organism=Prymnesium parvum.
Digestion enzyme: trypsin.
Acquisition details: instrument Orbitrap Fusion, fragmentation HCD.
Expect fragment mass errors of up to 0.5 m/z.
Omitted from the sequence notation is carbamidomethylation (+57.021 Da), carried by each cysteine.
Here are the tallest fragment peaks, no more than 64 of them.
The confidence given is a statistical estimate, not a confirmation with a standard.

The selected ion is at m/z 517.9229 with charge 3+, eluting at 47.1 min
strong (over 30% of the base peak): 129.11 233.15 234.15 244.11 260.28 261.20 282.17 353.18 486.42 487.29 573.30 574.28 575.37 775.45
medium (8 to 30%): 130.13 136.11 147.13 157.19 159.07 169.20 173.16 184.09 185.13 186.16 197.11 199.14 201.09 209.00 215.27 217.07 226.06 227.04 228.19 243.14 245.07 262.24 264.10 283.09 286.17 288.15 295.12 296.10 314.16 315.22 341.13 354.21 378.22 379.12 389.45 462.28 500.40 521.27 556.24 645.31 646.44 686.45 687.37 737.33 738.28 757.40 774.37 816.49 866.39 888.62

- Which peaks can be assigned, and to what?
  147.13 is y1 +K | 260.28 is y2 +L | 486.42 is y4 +PE | 573.30 is y5 +S | 686.45 is y6 +L | 282.17 is b3 +SGH | 353.18 is b4 +A | 521.27 is b6 +PA | 737.33 is b8 +TD | 866.39 is b9 +E | 129.11 is y1-H2O | 264.10 is b3-H2O | 354.21 is b4 13C

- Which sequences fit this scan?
  SGHAPATDELSPELK (confidence 99%)